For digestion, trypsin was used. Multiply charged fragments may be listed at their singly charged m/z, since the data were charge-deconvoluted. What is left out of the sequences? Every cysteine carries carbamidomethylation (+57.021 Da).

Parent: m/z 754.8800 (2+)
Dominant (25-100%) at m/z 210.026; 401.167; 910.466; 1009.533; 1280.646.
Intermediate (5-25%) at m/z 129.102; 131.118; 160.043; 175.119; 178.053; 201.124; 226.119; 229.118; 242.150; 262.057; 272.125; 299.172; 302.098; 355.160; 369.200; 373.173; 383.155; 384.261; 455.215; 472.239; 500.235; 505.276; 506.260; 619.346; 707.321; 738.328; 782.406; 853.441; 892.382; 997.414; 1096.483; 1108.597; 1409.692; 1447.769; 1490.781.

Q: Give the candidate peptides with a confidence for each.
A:
  VEGDVVGAYLHGHR (strong, 90%)

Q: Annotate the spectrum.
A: 175.119 [y1]; 201.124 [a2]; 229.118 [b2]; 272.125 [int. GDV]; 302.098 [int. EGD]; 369.200 [y3]; 373.173 [a4]; 383.155 [b4-H2O]; 401.167 [b4]; 472.239 [a5]; 500.235 [b5]; 505.276 [y9(2+)]; 506.260 [y4]; 619.346 [y5]; 782.406 [y6]; 853.441 [y7]; 910.466 [y8]; 1009.533 [y9]; 1108.597 [y10]; 1280.646 [y12]; 1409.692 [y13]

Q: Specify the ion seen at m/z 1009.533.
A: m/z 1009.533 = y9; the last 9 residues (VGAYLHGHR), charge 1+.